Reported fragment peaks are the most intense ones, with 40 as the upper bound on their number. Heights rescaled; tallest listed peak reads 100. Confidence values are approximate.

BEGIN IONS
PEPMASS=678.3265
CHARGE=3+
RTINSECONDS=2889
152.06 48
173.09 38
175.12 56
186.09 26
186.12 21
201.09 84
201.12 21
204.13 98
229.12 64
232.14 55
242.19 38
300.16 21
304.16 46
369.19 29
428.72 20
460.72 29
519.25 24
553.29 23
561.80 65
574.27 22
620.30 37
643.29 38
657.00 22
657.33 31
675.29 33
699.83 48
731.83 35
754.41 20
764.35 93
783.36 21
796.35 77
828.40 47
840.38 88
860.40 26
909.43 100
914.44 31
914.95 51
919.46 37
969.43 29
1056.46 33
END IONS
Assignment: AELKEIANDESRPM[+15.9949]EER
Confidence: confident
Could also be: none
Chemical formula: C82H137N25O33S; Monoisotopic mass: 2031.9531 Da; Precursor mass error: +2.2 ppm; Intensity explained: 39%; Backbone bonds with an ion: 8 of 16; Source protein: Small ribosomal subunit protein uS14 (rpsN, Q5LW45); Residues: 25-41; Taxon: Ruegeria pomeroyi; Precursor neutral mass: 2031.958 Da; Order not shown by the fragments: A1-E2, A7-E10, S11-E15
Labelled peaks:
m/z 173.09: a2
m/z 175.12: y1
m/z 201.09: b2
m/z 304.16: y2
m/z 428.72: y7-CH4SO^2
m/z 460.72: y7^2
m/z 643.29: y11-CH4SO^2
m/z 675.29: y11^2
m/z 699.83: y12-CH4SO^2
m/z 731.83: y12^2
m/z 764.35: y13-CH4SO^2
m/z 796.35: y13^2
m/z 828.40: y14-CH4SO^2
m/z 860.40: y14^2

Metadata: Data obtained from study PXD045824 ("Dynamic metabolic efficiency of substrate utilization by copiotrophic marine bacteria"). Species listed for the study: Alteromonas macleodii and Ruegeria pomeroyi DSS-3. Recorded for this sample: strain: DSS-3; material: cells; medium: glucose + acetate. enzyme=trypsin. The instrument in this experiment was Orbitrap Fusion.